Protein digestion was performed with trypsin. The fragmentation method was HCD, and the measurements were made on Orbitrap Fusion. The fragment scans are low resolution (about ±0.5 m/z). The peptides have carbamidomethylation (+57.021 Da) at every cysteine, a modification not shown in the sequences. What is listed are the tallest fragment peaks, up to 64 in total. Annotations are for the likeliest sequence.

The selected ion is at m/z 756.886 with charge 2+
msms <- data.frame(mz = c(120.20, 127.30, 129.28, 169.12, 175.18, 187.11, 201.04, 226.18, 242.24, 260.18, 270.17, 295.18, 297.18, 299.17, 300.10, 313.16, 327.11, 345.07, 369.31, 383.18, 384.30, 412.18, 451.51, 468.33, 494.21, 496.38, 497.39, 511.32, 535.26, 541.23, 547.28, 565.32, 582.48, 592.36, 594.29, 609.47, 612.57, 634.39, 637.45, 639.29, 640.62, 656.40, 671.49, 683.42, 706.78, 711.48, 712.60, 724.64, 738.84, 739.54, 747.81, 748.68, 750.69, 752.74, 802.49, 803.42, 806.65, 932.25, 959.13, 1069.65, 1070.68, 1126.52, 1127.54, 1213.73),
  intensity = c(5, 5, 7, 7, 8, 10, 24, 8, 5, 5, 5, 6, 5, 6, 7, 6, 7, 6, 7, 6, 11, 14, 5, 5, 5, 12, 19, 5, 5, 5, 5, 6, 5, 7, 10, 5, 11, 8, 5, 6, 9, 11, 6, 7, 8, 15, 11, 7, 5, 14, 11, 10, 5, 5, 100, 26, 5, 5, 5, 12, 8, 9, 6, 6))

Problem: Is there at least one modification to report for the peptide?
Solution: No modification to report.

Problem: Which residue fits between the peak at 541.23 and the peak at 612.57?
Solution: Delta = 71.34; match: alanine (A) (residue mass 71.04).

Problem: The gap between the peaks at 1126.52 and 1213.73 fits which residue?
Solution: Subtraction gives 87.21, which matches the residue mass of serine (S) (87.03).

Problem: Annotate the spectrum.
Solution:
y8: 802.49
y8 13C: 803.42
b2: 201.04
b8: 711.48
y11: 1069.65
precursor-H2O^2+: 747.81
b7: 612.57
b7-H2O: 594.29
y12: 1126.52
y1: 175.18
y11 13C: 1070.68
y6: 634.39
b3: 300.10
a8: 683.42
b4-H2O: 369.31
y12 13C: 1127.54
y13: 1213.73
y9^2+: 451.51
b6: 541.23
y5: 547.28

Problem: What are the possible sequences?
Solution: AEVSGPAVPASGSIDR, firm

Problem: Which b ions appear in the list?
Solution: b2, b3, b6, b7 and b8.